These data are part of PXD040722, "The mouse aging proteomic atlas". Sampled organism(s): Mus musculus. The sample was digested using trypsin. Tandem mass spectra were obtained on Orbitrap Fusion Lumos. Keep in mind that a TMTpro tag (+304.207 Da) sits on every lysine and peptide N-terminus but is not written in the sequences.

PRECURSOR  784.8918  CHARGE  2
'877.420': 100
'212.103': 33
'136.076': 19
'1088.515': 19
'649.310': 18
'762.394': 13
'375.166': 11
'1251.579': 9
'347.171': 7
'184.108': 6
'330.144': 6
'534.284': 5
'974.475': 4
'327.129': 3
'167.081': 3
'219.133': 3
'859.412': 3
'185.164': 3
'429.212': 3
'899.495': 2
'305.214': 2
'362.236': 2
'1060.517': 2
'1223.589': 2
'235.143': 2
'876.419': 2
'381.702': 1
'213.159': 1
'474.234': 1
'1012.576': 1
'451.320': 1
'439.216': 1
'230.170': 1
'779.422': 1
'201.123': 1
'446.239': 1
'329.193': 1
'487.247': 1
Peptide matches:
1) GGDDLDPNYVLS, near certain
Modifications: only the fixed ones | Formula: C62[13C]7H106N14[15N]2O25 | Theoretical neutral mass: 1567.7691 Da | Intensity explained: 88% | Bonds covered: 9 of 11 | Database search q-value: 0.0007
Peak assignments:
immonium Y	136.076
int(PN-CO)	184.108
int(VL-CO)	185.164
y2-H2O	201.123
int(PN)	212.103
int(VL)	213.159
y2	219.133
tag ion	305.214
int(DPN)	327.129
b1	362.236
int(PNY)	375.166
int(PNYV)	474.234
b3	534.284
b4	649.310
b5	762.394
b6-H2O	859.412
b6	877.420
b7	974.475
a8	1060.517
b8	1088.515
a9	1223.589
b9	1251.579